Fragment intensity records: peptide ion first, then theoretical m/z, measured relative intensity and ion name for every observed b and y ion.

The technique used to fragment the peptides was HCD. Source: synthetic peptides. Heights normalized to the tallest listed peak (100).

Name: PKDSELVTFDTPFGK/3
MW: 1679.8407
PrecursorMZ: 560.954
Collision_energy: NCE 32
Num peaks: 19
147.113 41 y1+
204.134 17 y2+
226.155 20 b2+
335.674 26 b6++
341.182 6 b3+
351.203 15 y3+
385.208 11 b7++
406.203 13 y7++
435.732 12 b8++
448.255 87 y4+
456.727 12 y8++
549.303 69 y5+
557.257 18 b5+
664.330 97 y6+
670.341 91 b6+
769.409 52 b7+
811.398 74 y7+
870.457 17 b8+
912.446 100 y8+

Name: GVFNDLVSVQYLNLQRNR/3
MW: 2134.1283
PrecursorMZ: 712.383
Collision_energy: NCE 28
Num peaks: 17
157.097 11 b2+
175.119 1 y1+
304.166 6 b3+
418.208 2 b4+
533.235 3 b5+
538.802 3 y8++
602.831 9 y9++
646.320 3 b6+
652.365 10 y10++
695.881 94 y11++
745.415 100 y12++
801.957 56 y13++
859.471 69 y14++
916.492 89 y15++
981.016 2 b17++
990.026 87 y16++
1059.547 1 b10+

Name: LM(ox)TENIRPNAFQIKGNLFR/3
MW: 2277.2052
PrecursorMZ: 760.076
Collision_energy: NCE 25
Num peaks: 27
175.119 8 y1+
261.127 19 b2+
362.174 4 b3+
367.719 7 y6++
424.261 4 y7++
488.290 3 y8++
561.825 6 y9++
578.793 8 b10++
605.260 4 b5+
606.336 33 y5+
652.327 4 b11++
702.891 4 y12++
716.356 18 b12++
718.344 6 b6+
734.431 28 y6+
780.942 12 y13++
837.484 7 y14++
847.515 18 y7+
894.505 22 y15++
959.026 11 y16++
975.573 10 y8+
1009.550 100 y17++
1083.068 9 y18++
1156.578 4 b10+
1303.646 7 b11+
1431.705 3 b12+
1544.789 6 b13+

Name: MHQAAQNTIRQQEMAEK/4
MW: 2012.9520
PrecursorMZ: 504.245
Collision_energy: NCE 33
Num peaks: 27
147.113 47 y1+
234.605 17 b4++
269.107 69 b2+
270.123 9 b5++
276.155 26 y2+
347.193 34 y3+
391.174 4 b7++
397.165 59 b3+
427.216 5 b11+++
441.698 6 b8++
468.202 95 b4+
478.233 35 y4+
492.581 5 y12+++
498.240 5 b9++
510.251 27 y8++
539.240 74 b5+
566.793 86 y9++
576.291 4 b10++
580.275 5 b15+++
607.276 15 y5+
617.316 55 y10++
623.289 6 b16+++
667.298 20 b6+
674.338 100 y11++
735.334 5 y6+
738.367 11 y12++
781.341 7 b7+

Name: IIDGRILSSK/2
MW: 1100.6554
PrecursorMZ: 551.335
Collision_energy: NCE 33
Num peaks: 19
147.113 15 y1+
227.175 11 b2+
234.145 12 y2+
321.177 11 y3+
342.202 3 b3+
380.737 16 y7++
434.261 3 y4+
438.251 8 y8++
494.793 24 y9++
547.345 2 y5+
555.325 6 b5+
668.409 6 b6+
703.446 1 y6+
760.468 23 y7+
781.493 10 b7+
868.525 12 b8+
875.495 100 y8+
955.557 9 b9+
988.579 32 y9+

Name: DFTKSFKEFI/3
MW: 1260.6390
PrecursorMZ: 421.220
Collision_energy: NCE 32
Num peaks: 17
132.102 100 y1+
263.103 20 b2+
279.170 18 y2+
342.192 2 y5++
364.150 4 b3+
408.213 2 y3+
449.755 16 y7++
492.245 39 b4+
500.279 22 y8++
536.308 17 y4+
565.779 4 b9++
573.813 3 y9++
579.277 4 b5+
683.376 6 y5+
726.346 2 b6+
770.408 24 y6+
898.503 4 y7+

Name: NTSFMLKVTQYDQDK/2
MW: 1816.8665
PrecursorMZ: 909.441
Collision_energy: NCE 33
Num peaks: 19
147.113 20 y1+
216.098 100 b2+
262.140 39 y2+
303.130 18 b3+
390.198 20 y3+
450.198 23 b4+
505.225 20 y4+
581.239 14 b5+
668.289 32 y5+
758.379 17 y12++
796.347 15 y6+
801.895 20 y13++
852.419 20 y14++
897.395 64 y7+
921.486 19 b8+
996.463 74 y8+
1124.558 69 y9+
1237.642 31 y10+
1368.683 32 y11+

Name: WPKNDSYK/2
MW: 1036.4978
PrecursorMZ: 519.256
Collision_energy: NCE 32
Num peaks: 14
147.113 41 y1+
284.139 8 b2+
310.176 11 y2+
377.690 16 y6++
397.208 29 y3+
412.234 3 b3+
426.217 71 y7++
512.235 9 y4+
626.278 53 y5+
641.304 7 b5+
728.336 5 b6+
754.373 47 y6+
851.426 100 y7+
891.400 8 b7+

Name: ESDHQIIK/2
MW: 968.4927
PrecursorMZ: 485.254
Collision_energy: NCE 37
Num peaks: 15
147.113 100 y1+
217.082 4 b2+
260.197 33 y2+
319.703 16 y5++
373.281 5 y3+
377.216 4 y6++
420.732 12 y7++
469.168 18 b4+
501.340 11 y4+
597.226 68 b5+
638.398 11 y5+
710.310 33 b6+
753.425 6 y6+
823.394 2 b7+
840.457 5 y7+

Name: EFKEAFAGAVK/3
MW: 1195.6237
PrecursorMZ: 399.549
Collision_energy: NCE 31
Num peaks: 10
147.113 73 y1+
159.113 9 y3++
223.142 5 y5++
246.181 36 y2+
317.218 16 y3+
374.240 100 y4+
445.277 100 y5+
592.345 10 y6+
605.293 15 b5+
792.425 6 y8+

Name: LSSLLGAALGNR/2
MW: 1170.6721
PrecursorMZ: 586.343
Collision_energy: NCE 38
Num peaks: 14
175.119 19 y1+
201.123 21 b2+
288.155 14 b3+
289.162 2 y2+
346.183 7 y3+
401.239 5 b4+
459.267 8 y4+
530.305 16 y5+
601.342 13 y6+
658.363 100 y7+
771.447 46 y8+
884.531 7 y9+
971.563 13 y10+
1058.595 8 y11+

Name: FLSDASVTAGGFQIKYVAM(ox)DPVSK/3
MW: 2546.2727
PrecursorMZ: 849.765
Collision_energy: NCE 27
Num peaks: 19
147.113 25 y1+
234.145 16 y2+
261.160 50 b2+
348.192 12 b3+
430.266 50 y4+
534.256 13 b5+
763.365 15 y7+
821.404 15 b8+
828.427 33 y15++
843.430 18 b16++
863.945 19 y16++
914.469 75 y17++
964.003 33 y18++
1007.519 56 y19++
1043.038 26 y20++
1100.551 15 y21++
1144.067 100 y22++
1153.592 21 y10+
1266.676 36 y11+

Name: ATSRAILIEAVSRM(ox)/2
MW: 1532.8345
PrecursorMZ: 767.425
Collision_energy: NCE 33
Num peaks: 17
166.053 93 y1+
173.092 8 b2+
416.225 34 b4+
478.282 21 b9++
487.262 13 b5+
579.292 18 y5+
681.382 21 y12++
684.902 100 b13++
708.334 17 y6+
713.430 91 b7+
821.419 22 y7+
826.515 21 b8+
934.503 23 y8+
955.557 62 b9+
1026.594 36 b10+
1125.663 42 b11+
1212.695 13 b12+